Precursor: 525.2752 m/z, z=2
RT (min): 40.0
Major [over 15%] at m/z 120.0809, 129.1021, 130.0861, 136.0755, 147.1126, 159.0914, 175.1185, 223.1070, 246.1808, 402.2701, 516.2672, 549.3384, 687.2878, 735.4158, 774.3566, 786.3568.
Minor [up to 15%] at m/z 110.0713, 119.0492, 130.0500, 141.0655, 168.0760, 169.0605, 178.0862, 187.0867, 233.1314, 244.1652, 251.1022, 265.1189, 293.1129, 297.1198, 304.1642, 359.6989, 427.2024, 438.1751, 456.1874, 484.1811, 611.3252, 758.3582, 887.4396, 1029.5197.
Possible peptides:
  QGEWFGVVK [99%]
Molecular formula: C50H72N12O13
Calculated mass: 1048.5342 Da
Precursor error: +1.6 ppm
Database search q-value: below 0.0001
Neutral mass: 1048.536 Da
Residues the ladder does not order: Q1-E3, G6-V7
Annotation: y1+ +K (147.1126); y2+ +V (246.1808); y4+ +GV (402.2701); y5+ +F (549.3384); y6+ +W (735.4158); y1-H2O+ (129.1021); y1-NH3+ (130.0861); y6-NH3++ (359.6989); b2-H2O+ (168.0760); b2-NH3+ (169.0605); b3-H2O+ (297.1198); b4-NH3+ (484.1811); b6-H2O+ (687.2878); b7-H2O+ (786.3568); parent-H2O++ (516.2672); internal FGV (304.1642); immonium F (120.0809); immonium W (159.0914)

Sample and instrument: Protease for the digest: trypsin. Acquisition details: instrument Q Exactive, fragmentation HCD.